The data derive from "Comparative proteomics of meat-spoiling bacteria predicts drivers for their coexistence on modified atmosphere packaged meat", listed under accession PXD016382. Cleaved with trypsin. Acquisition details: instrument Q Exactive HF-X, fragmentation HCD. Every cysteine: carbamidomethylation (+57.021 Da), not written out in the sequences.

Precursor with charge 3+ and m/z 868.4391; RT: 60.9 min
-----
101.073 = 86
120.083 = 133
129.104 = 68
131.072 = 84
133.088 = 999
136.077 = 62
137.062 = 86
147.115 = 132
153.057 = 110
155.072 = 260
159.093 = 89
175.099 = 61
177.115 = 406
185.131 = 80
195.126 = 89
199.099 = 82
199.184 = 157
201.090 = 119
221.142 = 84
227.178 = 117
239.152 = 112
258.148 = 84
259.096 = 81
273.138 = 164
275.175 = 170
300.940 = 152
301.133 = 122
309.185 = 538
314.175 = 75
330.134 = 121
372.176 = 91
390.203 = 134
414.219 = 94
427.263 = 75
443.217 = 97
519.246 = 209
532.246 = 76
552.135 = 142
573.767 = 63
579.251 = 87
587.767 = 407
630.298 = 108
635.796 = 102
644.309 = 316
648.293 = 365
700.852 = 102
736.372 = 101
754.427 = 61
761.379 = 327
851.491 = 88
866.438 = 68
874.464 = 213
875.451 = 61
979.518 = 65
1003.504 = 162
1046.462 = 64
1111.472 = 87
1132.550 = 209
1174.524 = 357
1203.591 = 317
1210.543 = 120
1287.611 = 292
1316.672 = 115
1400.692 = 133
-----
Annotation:
ion	m/z
imm(Q)	101.073
y1-H2O	129.104
imm(Y)	136.077
y1	147.115
imm(W)	159.093
internal IA	185.131
internal II-CO	199.184
internal AE	201.090
internal II	227.178
y2-NH3	258.148
internal EE	259.096
a2	273.138
y2	275.175
b2	301.133
internal IAE	314.175
internal AEE	330.134
y3	390.203
b3	414.219
internal IIAE	427.263
internal IAEE	443.217
y4	519.246
y5	648.293
b12++	736.372
y6	761.379
y7	874.464
y8	1003.504
b8	1046.462
y9	1132.550
y10	1203.591
y11	1316.672
Possible peptides: {"NWLMNHSYKIIAEELIEEDQK": "90%"}
Calculated mass: 2602.2737 Da
Intensity explained: 41%
Protein: tRNA (Adenine(22)-N(1))-methyltransferase TrmK (CKN69_09835, A0A7Z8CZ01)
Organism: Carnobacterium divergens
Residues whose order the peaks leave open: N1-W2, M4-Y8, K9-I10